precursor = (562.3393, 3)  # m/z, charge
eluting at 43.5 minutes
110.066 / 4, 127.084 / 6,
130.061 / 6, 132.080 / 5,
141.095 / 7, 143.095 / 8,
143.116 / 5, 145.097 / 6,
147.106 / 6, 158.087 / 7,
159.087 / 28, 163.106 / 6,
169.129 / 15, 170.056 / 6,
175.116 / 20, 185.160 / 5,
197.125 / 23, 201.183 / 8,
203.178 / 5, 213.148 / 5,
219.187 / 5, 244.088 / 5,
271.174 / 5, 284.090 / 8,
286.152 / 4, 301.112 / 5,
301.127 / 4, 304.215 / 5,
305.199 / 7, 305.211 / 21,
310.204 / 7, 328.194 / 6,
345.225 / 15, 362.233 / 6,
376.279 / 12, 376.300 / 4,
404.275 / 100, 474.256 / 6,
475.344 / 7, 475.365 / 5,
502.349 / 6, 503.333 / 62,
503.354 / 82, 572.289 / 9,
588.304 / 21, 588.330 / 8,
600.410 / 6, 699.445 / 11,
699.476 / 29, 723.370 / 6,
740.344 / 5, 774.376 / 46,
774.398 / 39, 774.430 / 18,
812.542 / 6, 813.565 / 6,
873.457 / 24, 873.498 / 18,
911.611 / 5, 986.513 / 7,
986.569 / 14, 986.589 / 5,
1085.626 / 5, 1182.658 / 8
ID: [iTRAQ8plex]-VVPVIVWNEGLR (confident, 99%)
Precursor mass error: -1.1 ppm
Bonds covered: 9 of 11
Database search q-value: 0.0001
Observed mass: 1683.996 Da
Annotation:
110.066 / 4 ?, 127.084 / 6 ?,
130.061 / 6 ?, 132.080 / 5 ?,
141.095 / 7 ?, 143.095 / 8 ?,
143.116 / 5 ?, 145.097 / 6 ?,
147.106 / 6 ?, 158.087 / 7 ?,
159.087 / 28 ?, 163.106 / 6 ?,
169.129 / 15 ?, 170.056 / 6 ?,
175.116 / 20 y1, 185.160 / 5 ?,
197.125 / 23 ?, 201.183 / 8 ?,
203.178 / 5 ?, 213.148 / 5 ?,
219.187 / 5 ?, 244.088 / 5 ?,
271.174 / 5 y2-NH3, 284.090 / 8 ?,
286.152 / 4 internal-VW, 301.112 / 5 internal-NEG,
301.127 / 4 internal-WN, 304.215 / 5 ?,
305.199 / 7 ?, 305.211 / 21 cleaved tag,
310.204 / 7 ?, 328.194 / 6 y3-NH3,
345.225 / 15 y3, 362.233 / 6 ?,
376.279 / 12 ?, 376.300 / 4 ?,
404.275 / 100 b1, 474.256 / 6 ?,
475.344 / 7 ?, 475.365 / 5 ?,
502.349 / 6 ?, 503.333 / 62 ?,
503.354 / 82 b2, 572.289 / 9 ?,
588.304 / 21 y5, 588.330 / 8 ?,
600.410 / 6 b3, 699.445 / 11 ?,
699.476 / 29 b4, 723.370 / 6 ?,
740.344 / 5 ?, 774.376 / 46 ?,
774.398 / 39 y6, 774.430 / 18 ?,
812.542 / 6 b5, 813.565 / 6 ?,
873.457 / 24 y7, 873.498 / 18 ?,
911.611 / 5 b6, 986.513 / 7 ?,
986.569 / 14 ?, 986.589 / 5 ?,
1085.626 / 5 y9, 1182.658 / 8 y10

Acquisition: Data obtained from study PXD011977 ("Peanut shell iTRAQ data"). Material from Arachis hypogaea was analysed. Experimental condition: run type: fraction series; material: shell; extract: high-pH reversed-phase peptide fraction; itraq channels: mixed treatment conditions. Enzyme: trypsin. Note that the instrument was TripleTOF 5600.